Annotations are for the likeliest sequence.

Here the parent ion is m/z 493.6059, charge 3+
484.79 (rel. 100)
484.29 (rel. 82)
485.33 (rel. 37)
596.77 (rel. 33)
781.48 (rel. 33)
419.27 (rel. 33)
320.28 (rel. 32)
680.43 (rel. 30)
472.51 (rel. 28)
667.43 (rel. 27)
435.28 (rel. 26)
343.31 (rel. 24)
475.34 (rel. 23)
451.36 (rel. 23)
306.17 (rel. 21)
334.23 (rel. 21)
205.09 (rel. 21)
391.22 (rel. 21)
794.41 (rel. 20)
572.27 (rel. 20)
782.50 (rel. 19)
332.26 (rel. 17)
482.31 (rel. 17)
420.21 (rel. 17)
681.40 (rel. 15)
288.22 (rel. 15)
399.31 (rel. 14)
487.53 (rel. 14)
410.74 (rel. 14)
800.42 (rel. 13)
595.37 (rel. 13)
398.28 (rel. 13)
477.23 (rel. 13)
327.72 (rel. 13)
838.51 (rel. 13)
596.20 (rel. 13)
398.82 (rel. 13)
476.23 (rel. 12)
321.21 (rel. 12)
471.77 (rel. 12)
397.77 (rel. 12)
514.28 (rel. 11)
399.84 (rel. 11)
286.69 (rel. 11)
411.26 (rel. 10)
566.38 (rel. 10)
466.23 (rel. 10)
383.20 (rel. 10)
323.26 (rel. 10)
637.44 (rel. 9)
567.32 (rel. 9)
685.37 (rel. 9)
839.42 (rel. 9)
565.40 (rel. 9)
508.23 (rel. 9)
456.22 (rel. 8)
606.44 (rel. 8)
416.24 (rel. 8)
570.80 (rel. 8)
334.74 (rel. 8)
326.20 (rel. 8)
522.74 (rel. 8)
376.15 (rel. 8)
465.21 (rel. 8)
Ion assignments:
  288.22 y_2 +IR
  435.28 y_3 +F
  572.27 y_4 +H
  286.69 y_4++
  685.37 y_5 +L
  343.31 y_5++
  800.42 y_6 +D
  482.31 y_7++ +Y
  419.27 b_1 +(tmtpro)-N
  794.41 b_4 +PYD
  397.77 b_4++
  522.74 b_6++ +LH
  596.77 b_7++ +F
  391.22 a_1
Suggested sequence: (tmtpro)-NPYDLHFIR
Certainty: firm, 99%
Mods: a TMTpro tag on the N-terminus
Elemental formula: C63[13C]7H104N16[15N]2O17
Calculated monoisotopic mass: 1477.8002 Da
Mass error: -2.9 ppm
Bond coverage: 7 of 8

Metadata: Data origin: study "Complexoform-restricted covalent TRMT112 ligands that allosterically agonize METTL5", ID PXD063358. The sample analysed here came from Homo sapiens. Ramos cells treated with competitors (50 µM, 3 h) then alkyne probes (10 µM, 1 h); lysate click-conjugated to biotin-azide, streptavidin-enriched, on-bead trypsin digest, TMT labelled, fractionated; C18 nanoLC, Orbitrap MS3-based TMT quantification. Conditions of this sample: strain: Ramos; material: cells; extract: streptavidin enrichment of probe-labelled proteins (protein-directed ABPP); method: TMT multiplex, MS3, Orbitrap; multiplexed conditions: DMSO or competitors FWG-1A, FWG-1B, FWG-2A, FWG-2B (50 µM, 3 h) followed by alkyne probes FWG-3A, FWG-3B, FWG-4A, FWG-4B (10 µM, 1 h); fraction: 08. Proteolysis: trypsin. The spectra were recorded with CID fragmentation. Expect fragment mass errors of up to 0.5 m/z.